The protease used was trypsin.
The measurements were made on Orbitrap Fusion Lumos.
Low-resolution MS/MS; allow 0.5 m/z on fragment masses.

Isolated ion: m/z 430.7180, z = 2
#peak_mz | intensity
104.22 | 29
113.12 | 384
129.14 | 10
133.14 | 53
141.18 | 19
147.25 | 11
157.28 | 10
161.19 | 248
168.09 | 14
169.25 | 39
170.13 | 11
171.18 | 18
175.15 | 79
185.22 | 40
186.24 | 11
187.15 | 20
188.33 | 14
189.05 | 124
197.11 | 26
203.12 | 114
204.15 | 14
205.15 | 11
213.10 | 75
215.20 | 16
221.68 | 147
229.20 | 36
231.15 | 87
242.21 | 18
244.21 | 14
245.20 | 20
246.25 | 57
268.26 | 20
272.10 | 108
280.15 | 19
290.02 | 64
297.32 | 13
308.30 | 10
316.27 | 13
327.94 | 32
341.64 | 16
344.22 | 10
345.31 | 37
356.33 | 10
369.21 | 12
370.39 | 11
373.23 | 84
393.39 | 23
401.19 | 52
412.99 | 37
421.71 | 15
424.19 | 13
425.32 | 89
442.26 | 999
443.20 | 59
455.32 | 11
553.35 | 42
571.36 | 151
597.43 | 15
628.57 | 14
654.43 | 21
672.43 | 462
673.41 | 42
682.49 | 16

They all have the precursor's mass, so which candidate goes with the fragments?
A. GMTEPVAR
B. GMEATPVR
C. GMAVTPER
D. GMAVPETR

GMTEPVAR, choice A. b and y ions with a match: 9 for A, 4 for B, 4 for C and 3 for D.

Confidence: almost certain
Labelled peaks: 175.15 [y1]; 246.25 [y2]; 345.31 [y3]; 442.26 [y4]; 221.68 [y4++]; 571.36 [y5]; 672.43 [y6]; 189.05 [b2]; 290.02 [b3]; 229.20 [y2-NH3]; 425.32 [y4-NH3]; 553.35 [y5-H2O]; 654.43 [y6-H2O]; 272.10 [b3-H2O]; 401.19 [b4-H2O]; 161.19 [a2]; 104.22 [immonium M]; 443.20 [y4 13C]; 673.41 [y6 13C]